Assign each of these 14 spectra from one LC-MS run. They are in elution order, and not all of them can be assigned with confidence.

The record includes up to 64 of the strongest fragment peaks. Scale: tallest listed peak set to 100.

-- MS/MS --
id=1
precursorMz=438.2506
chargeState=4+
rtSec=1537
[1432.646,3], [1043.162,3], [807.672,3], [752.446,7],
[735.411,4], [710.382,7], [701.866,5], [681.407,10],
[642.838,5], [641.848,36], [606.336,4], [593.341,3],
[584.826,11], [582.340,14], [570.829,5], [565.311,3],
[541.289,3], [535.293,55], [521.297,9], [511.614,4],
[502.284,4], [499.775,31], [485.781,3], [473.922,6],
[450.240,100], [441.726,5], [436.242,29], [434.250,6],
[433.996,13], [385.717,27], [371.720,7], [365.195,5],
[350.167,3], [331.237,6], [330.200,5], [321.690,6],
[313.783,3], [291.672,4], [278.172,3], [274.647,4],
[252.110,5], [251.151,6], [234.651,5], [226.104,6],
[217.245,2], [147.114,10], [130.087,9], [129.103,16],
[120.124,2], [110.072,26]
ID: RRLESQEVAVNHLAK 99%
Assigned peaks: y1 +K 147.11, y3 +LA 331.24, y4++ +H 234.65, y5 +N 582.34, y5++ 291.67, y6 +V 681.41, y7 +A 752.45, b4++ 278.17, b5++ +S 321.69, b6++ +Q 385.72, b7++ +E 450.24, b8++ +V 499.78, b9++ +A 535.29, b10++ +V 584.83, b11++ +N 641.85, b12++ +H 710.38, b12+++ 473.92, b13+++ +L 511.61, y1-H2O 129.10, y1-NH3 130.09, y5-NH3 565.31, y7-NH3 735.41, b7-NH3++ 441.73, b12-NH3++ 701.87, p-NH3++++ 434.00, internal HL 251.15, internal NH 252.11, internal NHL 365.20, immonium H 110.07, p-NH3++++ 13C 434.25

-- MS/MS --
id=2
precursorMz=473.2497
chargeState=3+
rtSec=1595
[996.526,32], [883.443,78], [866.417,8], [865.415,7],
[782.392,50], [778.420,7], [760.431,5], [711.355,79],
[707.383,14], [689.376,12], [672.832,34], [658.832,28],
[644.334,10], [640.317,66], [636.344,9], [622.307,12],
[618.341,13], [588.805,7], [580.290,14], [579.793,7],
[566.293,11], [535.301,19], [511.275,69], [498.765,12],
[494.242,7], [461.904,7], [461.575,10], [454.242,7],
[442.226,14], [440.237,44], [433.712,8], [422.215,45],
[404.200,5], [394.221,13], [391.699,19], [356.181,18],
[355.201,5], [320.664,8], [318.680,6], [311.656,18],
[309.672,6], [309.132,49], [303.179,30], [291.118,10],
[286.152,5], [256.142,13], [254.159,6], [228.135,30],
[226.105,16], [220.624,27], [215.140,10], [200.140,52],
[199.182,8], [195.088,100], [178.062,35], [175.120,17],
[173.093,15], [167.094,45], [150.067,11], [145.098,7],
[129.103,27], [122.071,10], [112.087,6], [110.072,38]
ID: GHNIITAAEAHQR 99%
Assigned peaks: y1 +R 175.12, y2 +Q 303.18, y3 +H 440.24, y3++ 220.62, y4 +A 511.28, y4++ 256.14, y5 +E 640.32, y5++ 320.66, y6 +A 711.36, y6++ 356.18, y7 +A 782.39, y7++ 391.70, y8 +T 883.44, y8++ 442.23, y9 +I 996.53, y9++ 498.77, b2 +GH 195.09, b3 +N 309.13, b4 +I 422.22, b5 +I 535.30, b6 +T 636.34, b6++ 318.68, b7 +A 707.38, b8 +A 778.42, b9++ +E 454.24, b12++ +AHQ 622.31, y2-NH3 286.15, y4-NH3 494.24, y5-H2O++ 311.66, y8-NH3 866.42, y8-NH3++ 433.71, b3-H2O 291.12, b4-H2O 404.20, b6-H2O 618.34, b6-H2O++ 309.67, b7-H2O 689.38, a2 167.09, a4 394.22, internal TA-CO 145.10, internal TA 173.09, internal NI-CO 200.14, internal IT 215.14, internal NI 228.14, immonium H 110.07, immonium R-NH3 112.09

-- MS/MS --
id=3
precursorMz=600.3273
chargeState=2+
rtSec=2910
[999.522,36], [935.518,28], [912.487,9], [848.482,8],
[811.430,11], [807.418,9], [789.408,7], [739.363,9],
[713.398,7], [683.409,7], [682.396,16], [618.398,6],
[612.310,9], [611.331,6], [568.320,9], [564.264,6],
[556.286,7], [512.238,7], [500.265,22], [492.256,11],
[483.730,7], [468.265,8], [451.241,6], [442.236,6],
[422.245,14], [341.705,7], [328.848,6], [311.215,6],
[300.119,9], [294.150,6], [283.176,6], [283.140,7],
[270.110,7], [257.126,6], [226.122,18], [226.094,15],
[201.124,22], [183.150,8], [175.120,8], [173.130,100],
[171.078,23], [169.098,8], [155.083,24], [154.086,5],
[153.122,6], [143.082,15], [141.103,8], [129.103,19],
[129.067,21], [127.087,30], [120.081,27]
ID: SLSTEIFKM[+15.9949]K 50%; SLSTELFKM[+15.9949]K 50%
Mass alone cannot separate the I and L versions.
Assigned peaks (best match): y2 +M[+15.9949]K 294.15, y3 +K 422.25, y5 +IF 682.40, y5++ 341.71, y6 +E 811.43, y7 +T 912.49, y8 +S 999.52, y8++ 500.27, b2 +SL 201.12, y1-H2O 129.10, y5-CH4SO 618.40, y8-CH4SO 935.52, y8-CH4SO++ 468.27, a2 173.13, p-CH4SO++ 568.32, immonium F 120.08

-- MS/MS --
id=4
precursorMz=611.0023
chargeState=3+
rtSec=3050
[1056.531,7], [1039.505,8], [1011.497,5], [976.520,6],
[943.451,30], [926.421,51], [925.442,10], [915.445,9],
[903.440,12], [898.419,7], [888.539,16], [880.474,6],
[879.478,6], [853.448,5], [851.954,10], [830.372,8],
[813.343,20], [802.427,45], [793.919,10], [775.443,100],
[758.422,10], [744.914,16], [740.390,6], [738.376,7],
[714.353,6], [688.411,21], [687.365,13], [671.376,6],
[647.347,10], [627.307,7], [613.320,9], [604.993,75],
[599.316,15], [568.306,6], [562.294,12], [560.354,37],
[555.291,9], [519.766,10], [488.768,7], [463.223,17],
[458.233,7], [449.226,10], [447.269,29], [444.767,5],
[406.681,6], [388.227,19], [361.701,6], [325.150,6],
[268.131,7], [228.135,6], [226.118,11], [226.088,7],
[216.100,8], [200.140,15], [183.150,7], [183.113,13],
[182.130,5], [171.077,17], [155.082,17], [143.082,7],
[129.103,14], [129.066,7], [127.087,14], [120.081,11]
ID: QVDERDSLISQLSRGK 90%
Assigned peaks: y4 447.27, y5 +L 560.35, y6 +Q 688.41, y7 +S 775.44, y7++ 388.23, y8 +I 888.54, y8++ 444.77, y13++ 744.91, y14++ +D 802.43, y15++ +V 851.95, y15+++ 568.31, b2 +QV 228.14, b7 830.37, b8 +L 943.45, b9 +I 1056.53, y1-H2O 129.10, y6-NH3 671.38, y7-NH3 758.42, y14-NH3++ 793.92, b3-H2O 325.15, b7-NH3 813.34, b7-H2O++ 406.68, b8-H2O 925.44, b8-NH3 926.42, b8-H2O++ 463.22, b9-NH3 1039.51, b9-H2O++ 519.77, b11-H2O++ 627.31, a2 200.14, p-H2O+++ 604.99, internal SQ 216.10

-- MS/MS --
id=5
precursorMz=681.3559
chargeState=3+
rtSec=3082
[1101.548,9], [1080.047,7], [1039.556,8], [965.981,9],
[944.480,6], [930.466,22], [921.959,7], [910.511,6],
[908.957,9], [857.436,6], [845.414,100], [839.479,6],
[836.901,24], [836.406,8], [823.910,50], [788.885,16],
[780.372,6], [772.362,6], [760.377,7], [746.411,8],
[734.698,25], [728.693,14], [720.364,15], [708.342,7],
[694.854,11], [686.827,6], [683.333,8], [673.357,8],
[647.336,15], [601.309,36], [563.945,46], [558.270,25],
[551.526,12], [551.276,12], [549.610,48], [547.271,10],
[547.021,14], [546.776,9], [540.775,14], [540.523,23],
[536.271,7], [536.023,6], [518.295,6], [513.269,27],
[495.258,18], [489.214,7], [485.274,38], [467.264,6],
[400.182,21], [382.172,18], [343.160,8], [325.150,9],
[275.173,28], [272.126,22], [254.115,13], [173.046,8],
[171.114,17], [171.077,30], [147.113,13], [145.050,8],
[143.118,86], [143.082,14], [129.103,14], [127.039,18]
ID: LAQRLQEAEEQVEAVNSK 90%
Assigned peaks: y1 +K 147.11, y5 518.30, y6 +E 647.34, y7 +V 746.41, b7 839.48, b8 +A 910.51, b9 +E 1039.56, y1-H2O 129.10, y8-NH3 857.44, y10-NH3++ 558.27

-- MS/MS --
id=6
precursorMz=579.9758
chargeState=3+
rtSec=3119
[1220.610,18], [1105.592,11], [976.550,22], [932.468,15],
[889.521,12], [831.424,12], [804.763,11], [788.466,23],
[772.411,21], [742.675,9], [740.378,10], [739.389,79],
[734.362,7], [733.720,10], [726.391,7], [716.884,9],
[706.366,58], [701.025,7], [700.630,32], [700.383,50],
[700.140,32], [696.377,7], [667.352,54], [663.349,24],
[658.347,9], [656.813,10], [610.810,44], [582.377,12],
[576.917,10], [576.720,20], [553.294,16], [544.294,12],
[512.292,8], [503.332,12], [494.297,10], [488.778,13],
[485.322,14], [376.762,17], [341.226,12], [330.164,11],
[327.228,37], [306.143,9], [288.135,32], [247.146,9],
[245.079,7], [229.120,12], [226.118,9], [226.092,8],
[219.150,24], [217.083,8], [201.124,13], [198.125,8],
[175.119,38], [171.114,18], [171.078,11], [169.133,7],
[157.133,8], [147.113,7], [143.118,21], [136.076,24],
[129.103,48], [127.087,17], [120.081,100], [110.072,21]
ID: GTFVIDESTGEVKVTR 99%
Assigned peaks: y1 +R 175.12, y4 +KVT 503.33, y7 +GEV 788.47, y8 +T 889.52, y9 +S 976.55, y9++ 488.78, y10 +E 1105.59, y10++ 553.29, y11 +D 1220.61, y11++ 610.81, y12++ +I 667.35, y13++ +V 716.88, b3 +GTF 306.14, y4-H2O 485.32, y10-H2O++ 544.29, y12-H2O++ 658.35, b3-H2O 288.14, immonium F 120.08

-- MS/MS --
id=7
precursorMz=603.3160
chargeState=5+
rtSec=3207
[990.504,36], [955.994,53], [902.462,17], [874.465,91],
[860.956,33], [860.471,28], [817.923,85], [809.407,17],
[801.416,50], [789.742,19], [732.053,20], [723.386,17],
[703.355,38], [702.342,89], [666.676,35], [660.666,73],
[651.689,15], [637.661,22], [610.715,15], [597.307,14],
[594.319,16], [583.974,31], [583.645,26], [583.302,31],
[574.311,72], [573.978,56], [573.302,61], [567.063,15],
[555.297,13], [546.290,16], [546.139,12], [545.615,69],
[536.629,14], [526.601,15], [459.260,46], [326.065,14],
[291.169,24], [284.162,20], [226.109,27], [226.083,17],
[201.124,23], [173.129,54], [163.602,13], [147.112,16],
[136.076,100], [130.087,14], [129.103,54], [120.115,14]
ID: VGSKLEIRNAAHEDGGIYSLTVENPAGSK 90%
Assigned peaks: y1 +K 147.11, y3 +GS 291.17, y5 +PA 459.26, y6 +N 573.30, y7 +E 702.34, y8 +V 801.42, y9 +T 902.46, b15+++ 526.60, b16++ +G 817.92, b16+++ 545.62, b17++ +I 874.47, b17+++ 583.30, b18++ +Y 955.99, b18+++ 637.66, b19+++ +S 666.68, y1-NH3 130.09, y6-H2O 555.30, b16-NH3++ 809.41, b19-H2O++ 990.50, a2 129.10, internal SL-CO 173.13, internal SL 201.12, immonium Y 136.08

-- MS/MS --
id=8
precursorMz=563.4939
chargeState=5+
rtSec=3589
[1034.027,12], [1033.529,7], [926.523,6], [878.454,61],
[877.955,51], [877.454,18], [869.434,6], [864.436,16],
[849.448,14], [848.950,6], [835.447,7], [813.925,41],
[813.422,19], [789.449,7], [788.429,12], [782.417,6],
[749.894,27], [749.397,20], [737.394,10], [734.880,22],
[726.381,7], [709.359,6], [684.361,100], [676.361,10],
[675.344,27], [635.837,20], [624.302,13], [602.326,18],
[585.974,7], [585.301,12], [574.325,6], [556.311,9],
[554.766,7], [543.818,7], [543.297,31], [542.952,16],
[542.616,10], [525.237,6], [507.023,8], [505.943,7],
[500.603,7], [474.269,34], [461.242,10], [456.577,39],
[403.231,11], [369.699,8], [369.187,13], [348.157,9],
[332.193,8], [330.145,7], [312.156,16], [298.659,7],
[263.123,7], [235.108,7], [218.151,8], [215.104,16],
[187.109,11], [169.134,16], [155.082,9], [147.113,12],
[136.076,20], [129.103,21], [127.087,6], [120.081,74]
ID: RHC[+57.0215]AVLYNVRLDQAGPVDFQAANAK 99%
Assigned peaks: y1 +K 147.11, y2 +A 218.15, y3 +N 332.19, y4 +A 403.23, y5 +A 474.27, y6 +Q 602.33, y7 +F 749.40, b4 525.24, b4++ 263.12, b5 +V 624.30, b6 +L 737.39, b13++ 813.42, b13+++ 542.62, b14++ +A 848.95, b15++ +G 877.45, b15+++ 585.30, y1-H2O 129.10, internal PVD 312.16, immonium F 120.08, immonium Y 136.08, b13+++ 13C 542.95

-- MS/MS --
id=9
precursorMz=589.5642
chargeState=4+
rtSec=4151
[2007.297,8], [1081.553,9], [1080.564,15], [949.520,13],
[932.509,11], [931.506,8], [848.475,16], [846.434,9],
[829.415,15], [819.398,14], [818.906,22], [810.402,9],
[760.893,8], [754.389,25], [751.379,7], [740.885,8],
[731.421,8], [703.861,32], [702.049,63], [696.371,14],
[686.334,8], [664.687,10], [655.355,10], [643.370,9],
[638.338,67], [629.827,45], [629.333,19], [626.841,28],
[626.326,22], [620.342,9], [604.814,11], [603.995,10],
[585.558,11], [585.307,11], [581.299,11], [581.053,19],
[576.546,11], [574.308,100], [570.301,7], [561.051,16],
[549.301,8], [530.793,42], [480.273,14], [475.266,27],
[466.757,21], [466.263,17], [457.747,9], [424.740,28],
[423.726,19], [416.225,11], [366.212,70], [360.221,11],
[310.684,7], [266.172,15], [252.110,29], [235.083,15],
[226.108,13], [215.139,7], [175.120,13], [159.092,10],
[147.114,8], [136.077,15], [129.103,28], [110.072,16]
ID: NHLRVVETMQSTLDAEIRSR 99%
Assigned peaks: y1 +R 175.12, y4++ +IRS 266.17, y6 +AE 731.42, y6++ 366.21, y7 +D 846.43, y7++ 423.73, y8++ +L 480.27, y9++ +T 530.79, y10++ +S 574.31, y11++ +Q 638.34, y12++ +M 703.86, y13++ +T 754.39, y14++ +E 818.91, y18+++ 702.05, y19++++ +H 561.05, b2 +NH 252.11, b5++ +LRV 310.68, b6++ +V 360.22, b7 +E 848.48, b7++ 424.74, b8 +T 949.52, b8++ 475.27, b9 +M 1080.56, b10++ +Q 604.81, y7-NH3 829.42, y11-H2O++ 629.33, y11-NH3++ 629.83, y14-NH3++ 810.40, b2-NH3 235.08, b7-NH3++ 416.23, b8-H2O 931.51, b8-NH3 932.51, b8-H2O++ 466.26, b8-NH3++ 466.76, p-NH3++++ 585.31, internal TL 215.14, immonium H 110.07, p-NH3++++ 13C 585.56

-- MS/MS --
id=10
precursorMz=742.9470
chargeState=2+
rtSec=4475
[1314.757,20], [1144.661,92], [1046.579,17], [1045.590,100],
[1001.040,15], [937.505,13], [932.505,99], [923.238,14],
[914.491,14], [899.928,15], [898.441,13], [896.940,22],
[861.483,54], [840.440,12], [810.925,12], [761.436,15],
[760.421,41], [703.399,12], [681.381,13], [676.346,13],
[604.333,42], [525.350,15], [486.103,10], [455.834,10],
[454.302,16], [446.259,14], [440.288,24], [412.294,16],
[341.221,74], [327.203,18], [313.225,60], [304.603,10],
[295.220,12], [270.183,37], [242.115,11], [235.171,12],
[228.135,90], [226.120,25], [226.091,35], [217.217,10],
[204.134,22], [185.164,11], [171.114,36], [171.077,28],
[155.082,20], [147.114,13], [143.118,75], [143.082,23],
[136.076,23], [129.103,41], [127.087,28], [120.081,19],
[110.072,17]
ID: AVGIVIATGVGTEIGK 90%
Assigned peaks: y1 +K 147.11, y2 +G 204.13, y4 +EI 446.26, y6 +GT 604.33, y7 +V 703.40, y8 +G 760.42, y9 +T 861.48, y10 +A 932.51, y11 +I 1045.59, y12 +V 1144.66, y14 +GI 1314.76, b2 +AV 171.11, b3 +G 228.14, b4 +I 341.22, b5 +V 440.29, y1-H2O 129.10, y10-H2O 914.49, a2 143.12, a4 313.23, a5 412.29, internal VGI 270.18

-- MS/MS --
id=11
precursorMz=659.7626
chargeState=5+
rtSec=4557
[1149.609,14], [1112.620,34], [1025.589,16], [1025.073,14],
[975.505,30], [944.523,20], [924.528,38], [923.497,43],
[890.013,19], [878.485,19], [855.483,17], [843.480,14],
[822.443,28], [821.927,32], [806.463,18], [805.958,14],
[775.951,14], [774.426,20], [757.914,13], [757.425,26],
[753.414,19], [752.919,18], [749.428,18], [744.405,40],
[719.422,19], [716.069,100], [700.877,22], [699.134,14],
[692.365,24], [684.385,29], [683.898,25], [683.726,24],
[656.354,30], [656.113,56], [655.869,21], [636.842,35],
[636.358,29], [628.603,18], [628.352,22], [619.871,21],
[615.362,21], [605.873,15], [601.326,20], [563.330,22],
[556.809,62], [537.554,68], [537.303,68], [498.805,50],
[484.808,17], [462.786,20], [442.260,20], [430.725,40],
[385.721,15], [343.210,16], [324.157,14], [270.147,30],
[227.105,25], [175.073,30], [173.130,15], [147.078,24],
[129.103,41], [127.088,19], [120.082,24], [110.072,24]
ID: SSITLHVNAPEPPEIVKELQPATVESGKPAR 90%
Assigned peaks: y3 +PAR 343.21, y6 +SGK 615.36, y7 +E 744.41, y8 +V 843.48, y9 +T 944.52, y11 +PA 1112.62, y11++ 556.81, y15++ 805.96, y16++ +V 855.48, y19++ +PEI 1025.07, y19+++ 683.73, y20+++ +P 716.07, b2 +SS 175.07, b9 923.50, b11 +PE 1149.61, b3-H2O 270.15, a2 147.08, p-NH3^5 656.35, internal PEP 324.16, immonium H 110.07, y15++ 13C 806.46

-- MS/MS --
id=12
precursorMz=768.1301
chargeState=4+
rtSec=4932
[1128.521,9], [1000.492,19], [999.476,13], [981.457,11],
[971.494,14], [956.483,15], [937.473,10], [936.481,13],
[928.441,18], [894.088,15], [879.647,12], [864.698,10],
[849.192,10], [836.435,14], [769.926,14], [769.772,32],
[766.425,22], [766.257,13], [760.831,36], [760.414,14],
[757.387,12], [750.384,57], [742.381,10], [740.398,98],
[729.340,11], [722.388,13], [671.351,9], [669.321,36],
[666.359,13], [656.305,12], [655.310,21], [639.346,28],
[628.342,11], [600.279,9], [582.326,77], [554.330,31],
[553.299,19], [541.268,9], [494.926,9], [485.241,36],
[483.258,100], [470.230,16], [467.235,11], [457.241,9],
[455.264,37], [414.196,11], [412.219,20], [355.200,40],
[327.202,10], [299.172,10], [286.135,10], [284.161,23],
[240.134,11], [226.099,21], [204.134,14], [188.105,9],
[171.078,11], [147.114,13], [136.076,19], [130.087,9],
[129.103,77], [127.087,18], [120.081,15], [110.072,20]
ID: KQIEQEKSELQASLEEAEASLEHEEGK 90%
Assigned peaks: y1 +K 147.11, y2 +G 204.13, y8 928.44, y9 +A 999.48, y10 +E 1128.52, y11++ +A 600.28, y20+++ 729.34, b11++ 671.35, b13++ +AS 750.38, b17++ 971.49, y1-H2O 129.10, y1-NH3 130.09, y9-H2O 981.46, b2-NH3 240.13, immonium H 110.07

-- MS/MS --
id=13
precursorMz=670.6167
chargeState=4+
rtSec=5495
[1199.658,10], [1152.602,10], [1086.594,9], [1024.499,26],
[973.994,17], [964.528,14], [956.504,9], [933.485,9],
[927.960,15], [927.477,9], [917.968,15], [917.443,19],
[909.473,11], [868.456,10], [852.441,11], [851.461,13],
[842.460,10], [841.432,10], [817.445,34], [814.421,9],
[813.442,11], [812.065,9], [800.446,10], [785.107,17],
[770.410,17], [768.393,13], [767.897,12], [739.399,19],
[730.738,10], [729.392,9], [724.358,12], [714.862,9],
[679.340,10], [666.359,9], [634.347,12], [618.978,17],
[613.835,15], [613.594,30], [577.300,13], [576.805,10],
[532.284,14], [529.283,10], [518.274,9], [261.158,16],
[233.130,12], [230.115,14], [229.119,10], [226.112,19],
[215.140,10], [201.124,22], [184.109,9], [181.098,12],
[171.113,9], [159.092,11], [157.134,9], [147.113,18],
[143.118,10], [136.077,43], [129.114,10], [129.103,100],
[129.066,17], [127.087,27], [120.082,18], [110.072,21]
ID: GATPYGGIKLEDLIVKDGLTDVYNK 90%
Assigned peaks: y1 +K 147.11, y2 +N 261.16, y7 852.44, y8 +G 909.47, y9 +D 1024.50, y10 +K 1152.60, y10++ 576.81, y20+++ 730.74, y21+++ +Y 785.11, y22+++ +P 817.45, b2 +GA 129.07, b3 +T 230.12, y1-H2O 129.10, y20-H2O++ 1086.59, p-NH3++++ 666.36, immonium Y 136.08

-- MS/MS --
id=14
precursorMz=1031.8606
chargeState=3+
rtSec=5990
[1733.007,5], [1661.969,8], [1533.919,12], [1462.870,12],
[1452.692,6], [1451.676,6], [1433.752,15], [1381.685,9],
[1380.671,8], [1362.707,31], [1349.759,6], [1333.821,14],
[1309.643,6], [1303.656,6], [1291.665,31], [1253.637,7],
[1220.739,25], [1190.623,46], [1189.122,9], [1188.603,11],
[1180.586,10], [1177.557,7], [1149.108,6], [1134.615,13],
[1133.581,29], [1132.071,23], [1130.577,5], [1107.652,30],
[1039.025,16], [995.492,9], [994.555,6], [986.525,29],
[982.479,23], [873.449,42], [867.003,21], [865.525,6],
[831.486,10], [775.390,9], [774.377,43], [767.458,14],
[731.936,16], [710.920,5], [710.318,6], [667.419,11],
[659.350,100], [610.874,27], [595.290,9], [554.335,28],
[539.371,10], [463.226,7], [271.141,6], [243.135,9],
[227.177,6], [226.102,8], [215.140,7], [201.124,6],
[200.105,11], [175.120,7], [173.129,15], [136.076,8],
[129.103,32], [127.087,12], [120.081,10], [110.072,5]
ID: SLGTETEIWLGINDLAAEGKWVDMTSTR 90%
Assigned peaks: y1 +R 175.12, y5 595.29, y6 +D 710.32, y10 1180.59, y11 +E 1309.64, y12 +A 1380.67, y18++ 982.48, y19++ +L 1039.03, y20++ +W 1132.07, y21++ +I 1188.60, y23++ +TE 1303.66, b2 +SL 201.12, b10 1130.58, y14-NH3++ 774.38, a2 173.13, y12 13C 1381.69

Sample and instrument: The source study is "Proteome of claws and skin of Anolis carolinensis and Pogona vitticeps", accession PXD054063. Organisms in this study: Anolis carolinensis and Pogona vitticeps. The digest was prepared with trypsin. Fragmentation: HCD; instrument: Orbitrap Exploris 480.